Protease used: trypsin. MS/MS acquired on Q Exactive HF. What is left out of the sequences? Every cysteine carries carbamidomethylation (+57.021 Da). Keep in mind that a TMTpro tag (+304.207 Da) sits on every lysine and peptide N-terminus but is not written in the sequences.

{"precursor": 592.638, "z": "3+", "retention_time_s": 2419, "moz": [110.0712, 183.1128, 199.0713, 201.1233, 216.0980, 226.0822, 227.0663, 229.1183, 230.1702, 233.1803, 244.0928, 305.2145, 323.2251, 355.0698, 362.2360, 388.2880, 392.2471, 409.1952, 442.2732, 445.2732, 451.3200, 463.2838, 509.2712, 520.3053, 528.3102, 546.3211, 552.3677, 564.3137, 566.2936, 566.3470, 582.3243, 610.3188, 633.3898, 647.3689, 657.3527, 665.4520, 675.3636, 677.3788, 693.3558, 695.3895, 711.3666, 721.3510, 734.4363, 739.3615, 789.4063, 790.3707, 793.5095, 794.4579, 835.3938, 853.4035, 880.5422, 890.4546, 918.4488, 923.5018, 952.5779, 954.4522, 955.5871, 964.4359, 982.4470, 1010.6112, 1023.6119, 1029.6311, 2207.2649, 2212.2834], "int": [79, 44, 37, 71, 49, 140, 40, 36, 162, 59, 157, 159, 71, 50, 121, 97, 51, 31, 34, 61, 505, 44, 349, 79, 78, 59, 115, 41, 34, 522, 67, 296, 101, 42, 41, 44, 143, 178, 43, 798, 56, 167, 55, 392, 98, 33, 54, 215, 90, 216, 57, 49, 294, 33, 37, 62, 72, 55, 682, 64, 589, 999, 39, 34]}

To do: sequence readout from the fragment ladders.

For precursor m/z 592.638 and charge 3+: neutral mass 1774.892 Da.

From a start of water plus a proton (19.018), the y ions read from the C-terminal end:
y1 451.3200: +432.3022 = K(+304.21)
y2 566.3470: +115.0270 = D
y3 695.3895: +129.0425 = E
y4 794.4579: +99.0684 = V
y5 923.5018: +129.0439 = E
Difference between MH+ and the last y ion: 852.40 = a gap, not read here

The b series is read from the N-terminus and starts from a proton (1.007):
b1 362.2360: +361.2287 = G with the terminal +304.21
b2 509.2712: +147.0352 = M(+15.99)
b3 610.3188: +101.0476 = T
b4 739.3615: +129.0427 = E
b5 853.4035: +114.0420 = N
b6 982.4470: +129.0435 = E

The matching peptide is GM(ox)TENEVEDK; 1774.890 Da is its calculated mass.

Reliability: 0.99
Peak annotations:
int. EV-CO 201.12
int. EN-CO 216.10
int. EN-H2O 226.08
int. EV 229.12
int. EN 244.09
cleaved tag 305.21
b1 362.24
b2-CH4SO 445.27
y1 451.32
b2 509.27
b3-CH4SO 546.32
y2 566.35
a3 582.32
b3 610.32
b4-CH4SO 675.36
y3-H2O 677.38
y3 695.39
a4 711.37
b4-H2O 721.35
b4 739.36
b5-CH4SO 789.41
y4 794.46
b5-H2O 835.39
b5 853.40
b6-CH4SO 918.45
y5 923.50
a6 954.45
b6-H2O 964.44
b6 982.45